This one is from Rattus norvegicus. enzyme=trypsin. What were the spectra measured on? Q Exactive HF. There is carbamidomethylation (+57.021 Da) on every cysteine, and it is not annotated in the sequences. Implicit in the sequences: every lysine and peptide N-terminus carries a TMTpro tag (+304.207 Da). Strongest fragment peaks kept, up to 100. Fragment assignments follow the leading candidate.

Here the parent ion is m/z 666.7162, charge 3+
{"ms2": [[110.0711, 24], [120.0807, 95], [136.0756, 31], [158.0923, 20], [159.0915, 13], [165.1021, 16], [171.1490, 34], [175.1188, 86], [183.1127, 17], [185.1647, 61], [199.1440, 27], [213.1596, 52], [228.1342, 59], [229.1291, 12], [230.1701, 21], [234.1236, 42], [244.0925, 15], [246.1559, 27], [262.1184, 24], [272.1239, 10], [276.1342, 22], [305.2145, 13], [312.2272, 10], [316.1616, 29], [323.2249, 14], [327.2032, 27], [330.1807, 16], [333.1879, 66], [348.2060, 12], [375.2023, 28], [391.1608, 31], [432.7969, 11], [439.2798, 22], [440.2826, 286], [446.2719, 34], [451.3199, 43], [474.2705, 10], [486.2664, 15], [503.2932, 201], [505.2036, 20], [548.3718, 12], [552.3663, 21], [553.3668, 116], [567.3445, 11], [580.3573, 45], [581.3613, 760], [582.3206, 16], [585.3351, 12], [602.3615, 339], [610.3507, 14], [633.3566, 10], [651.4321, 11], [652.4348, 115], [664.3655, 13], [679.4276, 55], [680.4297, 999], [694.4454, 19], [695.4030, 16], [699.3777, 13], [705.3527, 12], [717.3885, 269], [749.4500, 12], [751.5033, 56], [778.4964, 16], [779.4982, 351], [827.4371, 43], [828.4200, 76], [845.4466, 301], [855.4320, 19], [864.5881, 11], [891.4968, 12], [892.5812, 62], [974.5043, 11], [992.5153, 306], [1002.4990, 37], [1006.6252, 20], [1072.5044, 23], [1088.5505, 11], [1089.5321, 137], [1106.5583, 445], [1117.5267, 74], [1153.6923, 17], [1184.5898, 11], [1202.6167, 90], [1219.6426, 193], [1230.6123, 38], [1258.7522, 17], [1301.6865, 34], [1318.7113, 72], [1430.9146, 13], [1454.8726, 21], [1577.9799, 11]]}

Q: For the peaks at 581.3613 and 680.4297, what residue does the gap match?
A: That is a gap of 99.0684, so it matches valine (V) (residue mass 99.0684).

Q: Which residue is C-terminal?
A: R, that is, arginine.

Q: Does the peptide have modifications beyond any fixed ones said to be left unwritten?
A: Nope.

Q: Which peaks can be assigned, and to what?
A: 175.1188 y1 +R; 246.1559 y2 +A; 333.1879 y3 +S; 446.2719 y4 +L; 503.2932 y5 +G; 602.3615 y6 +V; 717.3885 y7 +D; 845.4466 y8 +Q; 992.5153 y9 +F; 1106.5583 y10 +N; 1219.6426 y11 +L; 1318.7113 y12 +V; 581.3613 b2 +YL; 680.4297 b3 +V; 779.4982 b4 +V; 892.5812 b5 +L; 1006.6252 b6 +N; 1153.6923 b7 +F; 158.0923 y1-NH3; 229.1291 y2-NH3; 316.1616 y3-NH3; 486.2664 y5-NH3; 585.3351 y6-NH3; 699.3777 y7-H2O; 827.4371 y8-H2O; 828.4200 y8-NH3; 974.5043 y9-H2O; 1088.5505 y10-H2O; 1089.5321 y10-NH3; 1202.6167 y11-NH3; 1301.6865 y12-NH3; 440.2826 a1; 553.3668 a2; 652.4348 a3; 751.5033 a4; 864.5881 a5; 171.1490 VV-CO internal; 185.1647 LV-CO internal; 199.1440 VV internal; 213.1596 LV internal; 228.1342 LN internal; 234.1236 NF-CO internal; 244.0925 QD internal; 262.1184 NF internal; 272.1239 DVG internal; 276.1342 FQ internal; 312.2272 LVV internal; 327.2032 VLN internal; 375.2023 LNF internal; 391.1608 FQD internal; 474.2705 VLNF internal; 505.2036 NFQD internal; 120.0807 imm F; 136.0756 imm Y; 305.2145 whole tag

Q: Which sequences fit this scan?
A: YLVVLNFQDVGLSAR (prob. 0.99)

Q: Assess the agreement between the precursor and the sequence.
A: Against the calculated m/z of 666.7163, the error is -0.1 ppm.